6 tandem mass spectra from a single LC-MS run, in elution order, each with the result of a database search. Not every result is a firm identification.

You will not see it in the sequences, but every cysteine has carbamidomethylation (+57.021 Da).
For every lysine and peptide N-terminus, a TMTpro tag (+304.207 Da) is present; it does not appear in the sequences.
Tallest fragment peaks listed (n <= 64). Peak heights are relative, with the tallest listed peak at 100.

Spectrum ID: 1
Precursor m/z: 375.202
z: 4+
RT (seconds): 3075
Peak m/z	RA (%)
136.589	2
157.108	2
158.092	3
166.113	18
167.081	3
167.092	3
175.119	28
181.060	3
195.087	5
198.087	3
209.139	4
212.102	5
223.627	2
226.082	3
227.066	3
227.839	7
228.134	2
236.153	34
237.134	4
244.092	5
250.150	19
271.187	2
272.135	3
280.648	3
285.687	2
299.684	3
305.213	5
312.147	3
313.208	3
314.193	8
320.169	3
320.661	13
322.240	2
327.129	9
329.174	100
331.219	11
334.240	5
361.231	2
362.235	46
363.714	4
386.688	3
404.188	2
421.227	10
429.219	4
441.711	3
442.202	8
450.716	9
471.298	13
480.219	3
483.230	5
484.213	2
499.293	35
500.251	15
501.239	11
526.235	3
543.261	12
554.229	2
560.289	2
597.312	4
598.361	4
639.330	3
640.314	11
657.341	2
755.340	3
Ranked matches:
1. GHVQDPNDRR - high
Modified residues: only the fixed ones | Species: Homo sapiens
What each peak is: 157.108 is y1-18; 158.092 is y1-17; 166.113 is y2^2; 175.119 is y1; 209.139 is int. HV-28; 212.102 is int. PN; 223.627 is y3^2; 228.134 is int. VQ; 237.134 is int. HV; 244.092 is int. QD; 250.150 is b2^2; 272.135 is y4-17^2; 280.648 is y4^2; 299.684 is b3^2; 305.213 is intact tag; 313.208 is y2-18; 314.193 is y2-17; 320.169 is y5-18^2; 320.661 is y5-17^2; 327.129 is int. DPN; 329.174 is y5^2; 331.219 is y2; 334.240 is a1; 362.235 is b1; 363.714 is b4^2; 386.688 is y6^2; 421.227 is b5^2; 429.219 is y3-17; 441.711 is y7-18^2; 442.202 is y7-17^2; 450.716 is y7^2; 471.298 is a2; 480.219 is int. HVQD; 483.230 is int. PNDR; 499.293 is b2; 500.251 is y8^2; 543.261 is y4-17; 560.289 is y4; 598.361 is b3; 639.330 is y5-18; 640.314 is y5-17; 657.341 is y5; 755.340 is y6-17

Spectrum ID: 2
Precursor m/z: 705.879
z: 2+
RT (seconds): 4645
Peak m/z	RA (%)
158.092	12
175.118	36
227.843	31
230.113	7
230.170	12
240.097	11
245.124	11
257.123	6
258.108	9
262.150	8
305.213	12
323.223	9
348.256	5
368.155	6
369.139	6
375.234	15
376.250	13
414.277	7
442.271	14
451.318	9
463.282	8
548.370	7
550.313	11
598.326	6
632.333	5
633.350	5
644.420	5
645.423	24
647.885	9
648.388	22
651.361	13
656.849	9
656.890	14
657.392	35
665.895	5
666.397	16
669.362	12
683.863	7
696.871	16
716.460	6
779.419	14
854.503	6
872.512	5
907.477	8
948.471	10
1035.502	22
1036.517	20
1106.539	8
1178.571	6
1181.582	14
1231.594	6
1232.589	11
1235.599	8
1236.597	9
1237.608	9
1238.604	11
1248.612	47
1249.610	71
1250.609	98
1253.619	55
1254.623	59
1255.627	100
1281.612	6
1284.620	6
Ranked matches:
1. ASSTQQEISR - high
Modified residues: only the fixed ones | Species: Homo sapiens
What each peak is: 158.092 is y1-17; 175.118 is y1; 245.124 is y2-17; 262.150 is y2; 305.213 is intact tag; 348.256 is a1; 375.234 is y3; 376.250 is b1; 463.282 is b2; 550.313 is b3; 632.333 is y5; 633.350 is b4-18; 651.361 is b4; 696.871 is prec-18^2; 779.419 is b5; 907.477 is b6; 948.471 is y8; 1035.502 is y9; 1036.517 is b7

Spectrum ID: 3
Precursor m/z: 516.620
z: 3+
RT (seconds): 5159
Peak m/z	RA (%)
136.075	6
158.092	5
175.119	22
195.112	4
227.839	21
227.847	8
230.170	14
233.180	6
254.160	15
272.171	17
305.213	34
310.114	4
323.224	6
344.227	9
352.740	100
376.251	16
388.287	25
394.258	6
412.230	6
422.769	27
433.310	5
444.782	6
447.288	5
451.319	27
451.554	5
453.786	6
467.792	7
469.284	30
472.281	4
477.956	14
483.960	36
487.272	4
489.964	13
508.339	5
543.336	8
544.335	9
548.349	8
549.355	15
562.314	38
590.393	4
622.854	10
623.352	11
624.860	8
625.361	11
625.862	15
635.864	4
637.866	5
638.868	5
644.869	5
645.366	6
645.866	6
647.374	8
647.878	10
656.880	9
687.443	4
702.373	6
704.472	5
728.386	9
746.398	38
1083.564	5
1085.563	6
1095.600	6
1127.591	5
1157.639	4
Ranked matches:
1. AADTT(ph)PRK - high
Modified residues: phosphorylation on T5
What each peak is: 305.213 is intact tag; 344.227 is y3-17^2; 352.740 is y3^2; 376.251 is b1; 394.258 is y4-98^2; 433.310 is y1-18; 444.782 is y5-98^2; 447.288 is b2; 451.319 is y1; 483.960 is prec-98^3; 562.314 is b3; 590.393 is y2-17; 687.443 is y3-17; 704.472 is y3; 746.398 is b5-98

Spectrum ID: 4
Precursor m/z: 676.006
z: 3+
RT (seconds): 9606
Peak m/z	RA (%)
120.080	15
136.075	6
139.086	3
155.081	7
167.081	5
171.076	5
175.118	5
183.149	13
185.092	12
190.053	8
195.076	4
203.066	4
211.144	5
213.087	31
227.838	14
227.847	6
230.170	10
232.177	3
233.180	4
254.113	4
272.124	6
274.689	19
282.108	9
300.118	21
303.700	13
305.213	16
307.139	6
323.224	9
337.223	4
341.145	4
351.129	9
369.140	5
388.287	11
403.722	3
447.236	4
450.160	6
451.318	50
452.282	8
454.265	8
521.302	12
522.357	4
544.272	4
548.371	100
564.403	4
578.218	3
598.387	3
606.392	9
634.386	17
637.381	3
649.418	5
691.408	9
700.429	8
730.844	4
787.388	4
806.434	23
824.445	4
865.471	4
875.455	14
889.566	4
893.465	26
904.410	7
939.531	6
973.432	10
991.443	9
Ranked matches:
1. FS(ph)IGDSPDSSTPK - high
Modified residues: phosphorylation on S2 | Species: Homo sapiens
What each peak is: 120.080 is Imm-F; 167.081 is int. SP-18; 185.092 is int. SP; 203.066 is int. DS; 213.087 is int. PD; 274.689 is y2^2; 282.108 is int. DSP-18; 300.118 is int. DSP; 305.213 is intact tag; 451.318 is y1; 452.282 is b1; 521.302 is b2-98; 548.371 is y2; 634.386 is b3-98; 649.418 is y3; 691.408 is b4-98; 806.434 is b5-98; 893.465 is b6-98; 904.410 is b5; 973.432 is b6-18; 991.443 is b6

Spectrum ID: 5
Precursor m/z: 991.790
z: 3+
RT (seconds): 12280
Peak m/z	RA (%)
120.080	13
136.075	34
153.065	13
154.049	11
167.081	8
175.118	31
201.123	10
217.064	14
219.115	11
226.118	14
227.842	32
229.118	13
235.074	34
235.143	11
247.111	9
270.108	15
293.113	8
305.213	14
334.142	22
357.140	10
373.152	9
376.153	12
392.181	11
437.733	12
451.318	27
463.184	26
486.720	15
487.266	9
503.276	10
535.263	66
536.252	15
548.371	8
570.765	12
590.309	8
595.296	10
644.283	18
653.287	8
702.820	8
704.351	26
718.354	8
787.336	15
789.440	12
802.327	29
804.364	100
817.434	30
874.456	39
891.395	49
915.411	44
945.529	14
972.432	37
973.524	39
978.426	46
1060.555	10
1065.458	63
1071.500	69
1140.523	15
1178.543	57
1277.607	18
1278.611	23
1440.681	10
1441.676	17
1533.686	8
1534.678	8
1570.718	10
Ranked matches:
1. S(ph)ESGGLGVSM(ox)VEYVLSSSPGDSCLR - low
2. SES(ph)GGLGVSM(ox)VEYVLSSSPGDSCLR - low
The peaks do not settle the modification site.
Species: Homo sapiens
What each peak is for the first candidate: 136.075 is Imm-Y; 175.118 is y1; 201.123 is int. LS; 217.064 is int. SM(ox)-18; 219.115 is int. M(ox)V-28; 229.118 is int. VE; 235.074 is int. SM(ox); 247.111 is int. M(ox)V; 270.108 is int. PGD; 293.113 is int. EY; 305.213 is intact tag; 334.142 is int. VSM(ox); 357.140 is int. SPGD; 376.153 is int. M(ox)VE; 392.181 is int. VEY; 463.184 is int. SM(ox)VE; 503.276 is b2-98; 535.263 is y4; 590.309 is b3-98; 704.351 is b5-98; 787.336 is y7-17; 802.327 is b5; 804.364 is y7; 817.434 is b6-98; 874.456 is b7-98; 891.395 is y8; 915.411 is b6; 972.432 is b7; 973.524 is b8-98; 978.426 is y9; 1060.555 is b9-98; 1065.458 is y10; 1071.500 is b8; 1140.523 is b9-18; 1178.543 is y11; 1277.607 is y12; 1278.611 is y12 13C; 1440.681 is y13; 1441.676 is y13 13C; 1533.686 is b12; 1534.678 is b12 13C

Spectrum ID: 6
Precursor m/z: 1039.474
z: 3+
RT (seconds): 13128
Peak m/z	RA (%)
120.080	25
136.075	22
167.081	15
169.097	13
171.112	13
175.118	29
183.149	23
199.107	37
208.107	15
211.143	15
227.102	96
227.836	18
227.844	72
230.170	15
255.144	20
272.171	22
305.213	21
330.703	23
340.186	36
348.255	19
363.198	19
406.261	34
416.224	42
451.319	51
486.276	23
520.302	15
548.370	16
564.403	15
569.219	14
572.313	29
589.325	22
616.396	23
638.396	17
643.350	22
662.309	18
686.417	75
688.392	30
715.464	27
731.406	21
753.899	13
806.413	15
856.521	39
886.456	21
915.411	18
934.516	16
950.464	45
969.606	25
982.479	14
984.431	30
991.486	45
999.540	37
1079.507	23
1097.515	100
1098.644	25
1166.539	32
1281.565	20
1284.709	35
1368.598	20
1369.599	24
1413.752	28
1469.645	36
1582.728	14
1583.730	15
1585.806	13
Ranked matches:
1. TNS(ph)VES(ph)LPELLTSDSEGSYAGVGSPR - high
Modified residues: phosphorylation on S3 and phosphorylation on S6 | Species: Homo sapiens
What each peak is: 136.075 is Imm-Y; 175.118 is y1; 255.144 is y2-17; 272.171 is y2; 305.213 is intact tag; 340.186 is int. LPE; 406.261 is b1; 416.224 is y4; 520.302 is b2; 572.313 is y6; 589.325 is b3-98; 643.350 is y7; 688.392 is b4-98; 806.413 is y8; 915.411 is b5; 950.464 is y10; 984.431 is b6-98; 1079.507 is y11; 1097.515 is b7-98; 1166.539 is y12; 1281.565 is y13; 1368.598 is y14; 1369.599 is y14 13C; 1469.645 is y15; 1582.728 is y16; 1583.730 is y16 13C

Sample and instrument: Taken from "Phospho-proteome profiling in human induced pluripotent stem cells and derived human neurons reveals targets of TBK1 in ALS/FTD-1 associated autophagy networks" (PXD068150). Material from Homo sapiens was analysed. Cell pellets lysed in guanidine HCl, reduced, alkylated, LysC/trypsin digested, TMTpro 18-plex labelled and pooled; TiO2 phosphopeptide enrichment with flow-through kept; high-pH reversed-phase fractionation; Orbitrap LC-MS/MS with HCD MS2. Sample details: method: TMTpro 18-plex, Orbitrap HCD MS2. Enzyme: trypsin. Fragmentation | HCD.